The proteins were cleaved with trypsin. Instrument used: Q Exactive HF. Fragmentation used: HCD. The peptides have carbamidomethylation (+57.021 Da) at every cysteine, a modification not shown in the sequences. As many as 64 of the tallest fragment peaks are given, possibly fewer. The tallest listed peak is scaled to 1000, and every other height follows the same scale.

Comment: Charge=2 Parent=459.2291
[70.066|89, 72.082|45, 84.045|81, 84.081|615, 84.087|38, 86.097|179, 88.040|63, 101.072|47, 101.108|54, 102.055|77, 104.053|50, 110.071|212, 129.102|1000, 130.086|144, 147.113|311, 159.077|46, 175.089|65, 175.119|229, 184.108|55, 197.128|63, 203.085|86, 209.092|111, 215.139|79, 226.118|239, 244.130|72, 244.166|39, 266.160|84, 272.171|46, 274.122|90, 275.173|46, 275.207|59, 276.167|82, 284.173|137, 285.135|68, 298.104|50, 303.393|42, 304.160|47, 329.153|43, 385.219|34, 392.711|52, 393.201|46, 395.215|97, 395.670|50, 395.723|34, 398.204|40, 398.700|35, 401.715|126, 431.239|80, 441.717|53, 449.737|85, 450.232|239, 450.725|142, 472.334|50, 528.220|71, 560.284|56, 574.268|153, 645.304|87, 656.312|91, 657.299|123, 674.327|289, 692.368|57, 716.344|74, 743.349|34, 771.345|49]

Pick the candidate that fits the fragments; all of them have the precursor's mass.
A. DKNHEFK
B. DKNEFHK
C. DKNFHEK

B; DKNEFHK. Totals of matched b and y ions: 6 for A, 8 for B and 6 for C.

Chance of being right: 99%
Fragment matches: 147.113 y1; 284.173 y2; 431.239 y3; 560.284 y4; 674.327 y5; 401.715 y6++; 244.130 b2; 771.345 b6; 129.102 y1-H2O; 130.086 y1-NH3; 266.160 y2-H2O; 656.312 y5-H2O; 657.299 y5-NH3; 329.153 y5-NH3++; 392.711 y6-H2O++; 393.201 y6-NH3++; 226.118 b2-H2O; 88.040 a1; 743.349 a6; 528.220 NEFH internal; 84.045 immonium E-H2O; 84.081 immonium K-NH3; 101.108 immonium K; 102.055 immonium E; 110.071 immonium H